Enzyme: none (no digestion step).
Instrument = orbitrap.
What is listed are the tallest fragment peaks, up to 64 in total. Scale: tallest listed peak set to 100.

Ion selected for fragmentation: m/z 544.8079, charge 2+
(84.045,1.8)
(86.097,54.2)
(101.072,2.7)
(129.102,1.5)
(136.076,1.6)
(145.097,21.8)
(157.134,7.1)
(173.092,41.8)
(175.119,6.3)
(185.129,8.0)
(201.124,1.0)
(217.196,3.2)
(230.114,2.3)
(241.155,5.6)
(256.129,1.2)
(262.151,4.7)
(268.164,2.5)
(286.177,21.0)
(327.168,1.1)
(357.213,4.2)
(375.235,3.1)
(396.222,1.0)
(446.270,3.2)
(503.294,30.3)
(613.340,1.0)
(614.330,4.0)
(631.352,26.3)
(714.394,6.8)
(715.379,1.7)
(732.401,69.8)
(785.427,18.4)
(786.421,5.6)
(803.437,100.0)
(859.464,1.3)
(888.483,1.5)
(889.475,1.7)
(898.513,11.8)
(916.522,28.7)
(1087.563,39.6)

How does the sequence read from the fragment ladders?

For the precursor at m/z 544.8079 in charge state 2+, the neutral mass is 1087.601 Da.

Starting from water plus a proton (19.018), the y series reads from the C-terminus:
y1 175.119: +156.101 = R
y2 262.151: +87.032 = S
y3 375.235: +113.084 = L/I
y4 446.270: +71.035 = A
y5 503.294: +57.024 = G
y6 631.352: +128.058 = Q
y7 732.401: +101.049 = T
y8 803.437: +71.036 = A
y9 916.522: +113.085 = L/I
What remains between the final y ion and the whole peptide (MH+)? 172.09 = a gap (could be A + T, in either order)

In the b series, reading runs from the N-terminus and begins at a proton (1.007):
b2 173.092: +172.085 = a gap (could be A + T, in either order)
b3 286.177: +113.085 = L/I
b4 357.213: +71.036 = A

Reading, N- to C-terminus: (172.085 Da)LATQGALSR (unresolved stretches are given as masses). L = Leu or Ile.

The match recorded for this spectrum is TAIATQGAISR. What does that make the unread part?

TA weighs 172.085, for the gap of 172.085.
Total: 1087.599 Da calculated, 1087.601 Da from the precursor.

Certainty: very high
Peaks accounted for:
175.119 y1+
262.151 y2+
375.235 y3+
446.270 y4+
503.294 y5+
631.352 y6+
732.401 y7+
803.437 y8+
916.522 y9+
173.092 b2+
286.177 b3+
357.213 b4+
613.340 y6-H2O+
614.330 y6-NH3+
714.394 y7-H2O+
715.379 y7-NH3+
785.427 y8-H2O+
898.513 y9-H2O+
268.164 b3-H2O+
145.097 a2+
157.134 int. AI-CO
185.129 int. AI
201.124 int. IS
230.114 int. TQ
84.045 Q-NH3 immonium
86.097 L/I immonium
101.072 Q immonium